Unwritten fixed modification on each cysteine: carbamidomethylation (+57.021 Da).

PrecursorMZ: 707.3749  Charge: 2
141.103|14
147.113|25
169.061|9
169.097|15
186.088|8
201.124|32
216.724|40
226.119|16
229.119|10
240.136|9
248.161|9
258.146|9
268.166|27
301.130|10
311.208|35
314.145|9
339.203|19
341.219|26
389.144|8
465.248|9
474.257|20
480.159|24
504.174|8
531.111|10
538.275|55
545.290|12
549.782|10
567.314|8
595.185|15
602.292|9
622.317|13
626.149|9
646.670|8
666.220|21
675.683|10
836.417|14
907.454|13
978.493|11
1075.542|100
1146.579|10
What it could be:
1. LGPAPAAYQAPETK (99%)
Mods: none
Formula: C64H100N16O20
Calculated monoisotopic mass: 1412.7300 Da
Mass error: +3.7 ppm
Bond coverage: 10 of 13
Protein: Telomeric repeat-binding factor 2-interacting protein 1 (TERF2IP, Q0VCT3)
Residues: 101-114
Species: Bos taurus
Precursor neutral mass: 1412.735 Da
Residues whose order the peaks leave open: L1-G2, Y8-Q9, P11-E12
Matched peaks: 141.103: int(PA-CO); 147.113: y1+; 169.097: int(PA); 226.119: int(GPA); 240.136: int(APA); 248.161: y2+; 268.166: b3+; 311.208: a4+; 339.203: b4+; 474.257: y4+; 538.275: y10++; 545.290: y5+; 602.292: int(PAAYQA); 622.317: y12++; 836.417: y7+; 907.454: y8+; 978.493: y9+; 1075.542: y10+; 1146.579: y11+

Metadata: Organism: Bos taurus. Conditions of this sample: material: testes parenchyma. Proteins were proteolysed with trypsin. Spectra were acquired by HCD fragmentation; the instrument was Q Exactive.